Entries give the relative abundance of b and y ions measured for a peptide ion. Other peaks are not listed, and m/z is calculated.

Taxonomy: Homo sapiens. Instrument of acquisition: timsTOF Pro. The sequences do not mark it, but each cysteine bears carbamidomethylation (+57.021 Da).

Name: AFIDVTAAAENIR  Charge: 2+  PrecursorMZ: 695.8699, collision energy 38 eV
Masse 402.25 Int. 147 "y3"
Masse 447.22 Int. 142 "b4"
Masse 531.29 Int. 249 "y4"
Masse 546.29 Int. 96 "b5"
Masse 602.33 Int. 523 "y5"
Masse 647.34 Int. 255 "b6"
Masse 673.36 Int. 412 "y6"
Masse 718.38 Int. 145 "b7"
Masse 744.40 Int. 695 "y7"
Masse 845.45 Int. 999 "y8"
Masse 944.52 Int. 349 "y9"
Masse 1059.54 Int. 608 "y10"
Masse 1172.63 Int. 280 "y11"

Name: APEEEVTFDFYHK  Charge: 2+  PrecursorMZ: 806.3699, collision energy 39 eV
Masse 427.18 Int. 842 "b4"
Masse 447.24 Int. 999 "y3"
Masse 556.22 Int. 374 "b5"
Masse 655.29 Int. 669 "b6"
Masse 756.34 Int. 695 "b7"
Masse 856.40 Int. 834 "y6"
Masse 957.45 Int. 504 "y7"
Masse 1018.44 Int. 634 "b9"
Masse 1056.51 Int. 764 "y8"
Masse 1185.56 Int. 634 "y9"
Masse 1314.60 Int. 460 "y10"
Masse 1443.64 Int. 400 "y11"

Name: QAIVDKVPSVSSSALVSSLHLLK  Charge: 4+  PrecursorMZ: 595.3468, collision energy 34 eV
Masse 313.19 Int. 890 "b3"
Masse 412.26 Int. 495 "b4"
Masse 510.34 Int. 979 "y4"
Masse 527.28 Int. 613 "b5"
Masse 655.38 Int. 594 "b6"
Masse 710.46 Int. 950 "y6"
Masse 754.45 Int. 613 "b7"
Masse 797.49 Int. 999 "y7"
Masse 896.56 Int. 870 "y8"
Masse 938.53 Int. 564 "b9"
Masse 1009.64 Int. 989 "y9"
Masse 1167.71 Int. 336 "y11"
Masse 1254.74 Int. 514 "y12"
Masse 1341.77 Int. 761 "y13"
Masse 1369.73 Int. 821 "b14"

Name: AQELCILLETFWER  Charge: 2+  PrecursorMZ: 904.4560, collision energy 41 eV
Masse 329.15 Int. 829 "b3"
Masse 442.23 Int. 606 "b4"
Masse 715.34 Int. 819 "b6"
Masse 828.43 Int. 839 "b7"
Masse 867.40 Int. 595 "y6"
Masse 980.48 Int. 744 "y7"
Masse 1093.57 Int. 999 "y8"
Masse 1206.65 Int. 839 "y9"
Masse 1366.68 Int. 882 "y10"